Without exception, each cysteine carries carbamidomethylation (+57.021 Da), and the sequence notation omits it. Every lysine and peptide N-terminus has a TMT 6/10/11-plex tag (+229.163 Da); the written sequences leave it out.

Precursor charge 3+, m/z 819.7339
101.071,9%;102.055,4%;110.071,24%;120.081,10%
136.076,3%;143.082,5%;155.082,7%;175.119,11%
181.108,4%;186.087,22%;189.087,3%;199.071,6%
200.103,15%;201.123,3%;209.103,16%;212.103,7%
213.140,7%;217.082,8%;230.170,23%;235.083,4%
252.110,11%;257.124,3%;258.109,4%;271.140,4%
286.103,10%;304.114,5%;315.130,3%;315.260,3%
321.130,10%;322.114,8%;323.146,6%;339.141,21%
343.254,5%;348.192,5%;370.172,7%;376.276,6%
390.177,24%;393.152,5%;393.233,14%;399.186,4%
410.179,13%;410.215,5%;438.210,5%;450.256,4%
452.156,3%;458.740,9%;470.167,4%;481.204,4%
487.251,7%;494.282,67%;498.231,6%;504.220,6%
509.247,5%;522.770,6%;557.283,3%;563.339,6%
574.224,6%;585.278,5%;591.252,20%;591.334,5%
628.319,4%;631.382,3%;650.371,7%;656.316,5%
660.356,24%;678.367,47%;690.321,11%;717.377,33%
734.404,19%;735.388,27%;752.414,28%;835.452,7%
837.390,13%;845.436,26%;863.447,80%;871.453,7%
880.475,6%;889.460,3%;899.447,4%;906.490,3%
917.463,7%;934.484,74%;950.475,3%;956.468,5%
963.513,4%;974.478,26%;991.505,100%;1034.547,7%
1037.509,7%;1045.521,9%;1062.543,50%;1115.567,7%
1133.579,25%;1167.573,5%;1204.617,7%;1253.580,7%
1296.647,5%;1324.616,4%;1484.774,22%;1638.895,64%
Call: YTPSGQAGAAASESLFVSNHAY
Estimated probability: 0.99
Mods: only the fixed ones | Monoisotopic mass: 2456.1811 Da | Backbone bonds with an ion: 18 of 21 | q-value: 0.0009 | Observed mass: 2456.180 Da
Peak annotations: 101.071 Imm-Q, 102.055 Imm-E, 110.071 Imm-H, 120.081 Imm-F, 136.076 Imm-Y, 143.082 internal AA, 181.108 internal HA-CO, 186.087 internal GQ, 189.087 internal SE-CO, 199.071 internal SE-H2O, 200.103 internal QA, 201.123 internal SL, 209.103 internal HA, 217.082 internal SE, 230.170 cleaved tag, 252.110 internal NH, 257.124 internal GQA, 271.140 internal AGAA, 286.103 internal SES-H2O, 304.114 internal SES, 321.130 internal SNH-H2O, 323.146 internal NHA, 339.141 internal SNH, 348.192 internal SLF, 370.172 internal PSGQ, 390.177 y3, 393.233 b1, 410.179 internal SNHA, 438.210 internal VSNH, 494.282 b2, 498.231 internal PSGQAG, 504.220 y4, 563.339 a3, 574.224 y5-NH3, 591.252 y5, 591.334 b3, 650.371 a4, 660.356 b4-H2O, 678.367 b4, 690.321 y6, 717.377 b5-H2O, 735.388 b5, 835.452 a6, 837.390 y7, 845.436 b6-H2O, 863.447 b6, 906.490 a7, 917.463 b7-NH3, 934.484 b7, 950.475 y8, 963.513 a8, 974.478 b8-NH3, 991.505 b8, 1034.547 a9, 1037.509 y9, 1045.521 b9-NH3, 1062.543 b9, 1115.567 b10-H2O, 1133.579 b10, 1204.617 b11, 1253.580 y11, 1324.616 y12

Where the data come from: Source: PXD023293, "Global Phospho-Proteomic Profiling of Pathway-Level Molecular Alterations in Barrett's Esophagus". The specimen is from Homo sapiens. Recorded for this sample: material: esophageal biopsy; multiplexed: Barrett's esophagus, paired adjacent normal and non-Barrett's control biopsies. Proteins were digested with trypsin. MS used: Q Exactive HF-X. Processing: isotope clusters collapsed and converted to charge 1; other peaks left as measured.